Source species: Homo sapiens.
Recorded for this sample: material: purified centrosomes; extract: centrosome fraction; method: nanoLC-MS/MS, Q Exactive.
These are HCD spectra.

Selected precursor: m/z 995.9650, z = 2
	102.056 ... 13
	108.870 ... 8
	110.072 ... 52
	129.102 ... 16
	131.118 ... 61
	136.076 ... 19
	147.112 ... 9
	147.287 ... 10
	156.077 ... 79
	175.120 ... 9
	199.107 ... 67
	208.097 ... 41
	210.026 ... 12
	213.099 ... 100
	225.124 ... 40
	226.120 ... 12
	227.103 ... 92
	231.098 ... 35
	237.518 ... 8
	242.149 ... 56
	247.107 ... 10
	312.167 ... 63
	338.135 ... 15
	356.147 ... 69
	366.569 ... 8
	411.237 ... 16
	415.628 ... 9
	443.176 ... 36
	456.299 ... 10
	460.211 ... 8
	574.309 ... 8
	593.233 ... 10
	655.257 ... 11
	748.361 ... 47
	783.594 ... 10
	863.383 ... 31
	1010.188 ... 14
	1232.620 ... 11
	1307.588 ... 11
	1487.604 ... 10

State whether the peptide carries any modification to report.
No reportable modification.

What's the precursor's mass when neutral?
1989.915 Da, found by subtracting 1.00728 from the m/z and multiplying the difference by 2.

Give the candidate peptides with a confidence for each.
LQPEESTETLDSSYVVGH (99%)

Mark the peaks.
156.077 y(1)+ | 213.099 y(2)+ | 312.167 y(3)+ | 411.237 y(4)+ | 574.309 y(5)+ | 748.361 y(7)+ | 863.383 y(8)+ | 242.149 b(2)+ | 225.124 b(2)-NH3+ | 199.107 internal-PE-CO | 226.120 internal-QP | 227.103 internal-PE | 231.098 internal-TE | 338.135 internal-SSY | 356.147 internal-PEE | 443.176 internal-PEES | 102.056 imm E | 110.072 imm H | 136.076 imm Y